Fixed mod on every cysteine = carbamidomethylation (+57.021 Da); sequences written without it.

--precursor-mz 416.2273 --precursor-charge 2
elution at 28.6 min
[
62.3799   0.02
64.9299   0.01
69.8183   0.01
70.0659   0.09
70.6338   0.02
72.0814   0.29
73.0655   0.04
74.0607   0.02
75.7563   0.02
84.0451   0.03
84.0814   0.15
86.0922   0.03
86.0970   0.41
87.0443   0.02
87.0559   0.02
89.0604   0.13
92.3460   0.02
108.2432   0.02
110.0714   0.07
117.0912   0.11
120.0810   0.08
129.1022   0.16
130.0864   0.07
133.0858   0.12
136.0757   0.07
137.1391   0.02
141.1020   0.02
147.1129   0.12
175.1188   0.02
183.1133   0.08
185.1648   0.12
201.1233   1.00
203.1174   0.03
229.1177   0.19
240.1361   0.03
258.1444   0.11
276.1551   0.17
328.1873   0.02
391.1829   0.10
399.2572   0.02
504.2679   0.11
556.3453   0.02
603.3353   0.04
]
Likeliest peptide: DLVIDEK
Probability: 0.99
Molecular formula: C36H62N8O14
Theoretical neutral mass: 830.4385 Da
Error: +1.8 ppm
Observed mass: 830.440 Da
Stretches of unproven order: D1-L2
Labelled peaks: 201.1233 = a2, 86.0970 = Imm-L/I, 72.0814 = Imm-V, 229.1177 = b2, 276.1551 = y2, 129.1022 = y1-18, 84.0814 = Imm-K-17, 147.1129 = y1, 258.1444 = y2-18, 504.2679 = y4, 391.1829 = y3, 130.0864 = y1-17, 603.3353 = y5, 84.0451 = Imm-E-18, 328.1873 = b3

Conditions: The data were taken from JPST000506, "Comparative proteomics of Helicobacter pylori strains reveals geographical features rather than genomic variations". Recorded for this sample: organism: Helicobacter pylori. The protein sample was treated with trypsin for digestion.